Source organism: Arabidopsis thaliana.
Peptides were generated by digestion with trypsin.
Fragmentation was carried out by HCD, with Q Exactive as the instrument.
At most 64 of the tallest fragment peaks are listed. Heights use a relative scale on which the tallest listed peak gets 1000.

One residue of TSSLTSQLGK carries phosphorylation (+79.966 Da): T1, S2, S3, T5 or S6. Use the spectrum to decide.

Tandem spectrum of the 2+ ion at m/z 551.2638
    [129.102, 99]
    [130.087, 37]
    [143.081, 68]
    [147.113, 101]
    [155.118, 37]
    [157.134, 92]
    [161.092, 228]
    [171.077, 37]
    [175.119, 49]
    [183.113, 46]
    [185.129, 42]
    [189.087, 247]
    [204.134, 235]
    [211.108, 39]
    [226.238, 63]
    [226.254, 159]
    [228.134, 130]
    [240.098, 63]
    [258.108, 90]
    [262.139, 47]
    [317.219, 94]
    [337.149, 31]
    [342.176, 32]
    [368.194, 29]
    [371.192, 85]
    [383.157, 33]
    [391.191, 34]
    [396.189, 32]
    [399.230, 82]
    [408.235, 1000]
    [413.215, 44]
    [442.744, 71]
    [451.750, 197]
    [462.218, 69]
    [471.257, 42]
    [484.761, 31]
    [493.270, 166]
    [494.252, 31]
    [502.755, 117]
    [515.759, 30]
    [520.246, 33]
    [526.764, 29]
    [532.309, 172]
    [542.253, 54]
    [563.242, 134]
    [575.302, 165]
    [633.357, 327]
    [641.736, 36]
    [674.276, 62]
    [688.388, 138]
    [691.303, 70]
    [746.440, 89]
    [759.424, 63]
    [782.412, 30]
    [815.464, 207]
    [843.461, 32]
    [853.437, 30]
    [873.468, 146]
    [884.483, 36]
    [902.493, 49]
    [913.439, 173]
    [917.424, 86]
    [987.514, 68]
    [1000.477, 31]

S3 fits b2 at 189.087 and y8 at 913.439; the alternative, S2, fails to. Putting the modification on S3 matches b2 at 189.087, y8 at 913.439 and y9 at 1000.477; putting it on T1 does not. Localization to S3 is in line with y6 at 633.357 and y7 at 746.440; localization to T5 is not. Position of the modification: S3. Written out: TSS[Phospho]LTSQLGK.

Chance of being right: 99%
Identified fragments: [(408.235, "y8-H3PO4^2"), (633.357, "y6"), (189.087, "b2"), (204.134, "y2"), (161.092, "a2"), (815.464, "y8-H3PO4"), (451.750, "y9-H3PO4^2"), (913.439, "y8"), (532.309, "y5"), (147.113, "y1"), (129.102, "y1-H2O"), (317.219, "y3"), (258.108, "b3-H3PO4"), (746.440, "y7"), (371.192, "b4-H3PO4"), (542.253, "precursor-H2O^2"), (902.493, "y9-H3PO4"), (171.077, "b2-H2O"), (130.087, "y1-NH3"), (1000.477, "y9")]
Likely also present: LNNAILAEDK, 2+, precursor 550.80. Ions: b2 228.134, y2 262.139, b3 342.176, b4 413.215, y4 462.218, y5 575.302, y6 688.388, y7 759.424, y8 873.468, y9 987.514